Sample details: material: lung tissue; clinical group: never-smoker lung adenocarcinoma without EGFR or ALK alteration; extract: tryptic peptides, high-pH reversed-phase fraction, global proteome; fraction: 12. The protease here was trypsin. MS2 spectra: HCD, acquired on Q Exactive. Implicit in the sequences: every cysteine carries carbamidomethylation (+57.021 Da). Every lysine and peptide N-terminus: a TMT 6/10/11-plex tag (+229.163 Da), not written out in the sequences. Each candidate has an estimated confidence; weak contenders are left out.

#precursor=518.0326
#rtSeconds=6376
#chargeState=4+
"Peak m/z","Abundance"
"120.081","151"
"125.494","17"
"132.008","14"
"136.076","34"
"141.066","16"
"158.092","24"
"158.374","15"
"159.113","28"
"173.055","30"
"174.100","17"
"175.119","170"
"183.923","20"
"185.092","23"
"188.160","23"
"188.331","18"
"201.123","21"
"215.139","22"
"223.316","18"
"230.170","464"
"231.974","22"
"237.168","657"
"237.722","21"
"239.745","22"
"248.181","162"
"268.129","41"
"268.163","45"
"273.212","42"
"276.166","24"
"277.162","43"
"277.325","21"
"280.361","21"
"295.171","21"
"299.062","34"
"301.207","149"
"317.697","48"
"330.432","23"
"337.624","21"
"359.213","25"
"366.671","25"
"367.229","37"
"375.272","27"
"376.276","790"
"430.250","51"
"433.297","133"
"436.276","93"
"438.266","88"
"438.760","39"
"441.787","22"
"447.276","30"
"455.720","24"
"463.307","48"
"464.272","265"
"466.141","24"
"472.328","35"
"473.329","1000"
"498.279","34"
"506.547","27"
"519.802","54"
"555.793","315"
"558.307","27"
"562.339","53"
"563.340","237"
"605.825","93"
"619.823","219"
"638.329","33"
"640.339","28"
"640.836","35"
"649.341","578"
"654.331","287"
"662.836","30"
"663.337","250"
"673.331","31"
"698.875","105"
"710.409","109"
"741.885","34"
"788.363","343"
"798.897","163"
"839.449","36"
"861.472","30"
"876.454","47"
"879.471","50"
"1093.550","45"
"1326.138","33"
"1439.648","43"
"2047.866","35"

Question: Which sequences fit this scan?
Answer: AYVFERDQSVGDPK (very high, 99%)

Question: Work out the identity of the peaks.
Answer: 376.276 y1, 473.329 y2, 237.168 y2^2+, 301.207 b1, 464.272 b2, 563.340 b3, 710.409 b4, 839.449 b5, 498.279 b6^2+, 555.793 b7^2+, 619.823 b8^2+, 663.337 b9^2+, 798.897 b12^2+, 1093.550 b7-NH3, 654.331 b9-H2O^2+, 273.212 a1, 436.276 a2, 173.055 int(GD), 120.081 imm. F, 136.076 imm. Y, 230.170 whole tag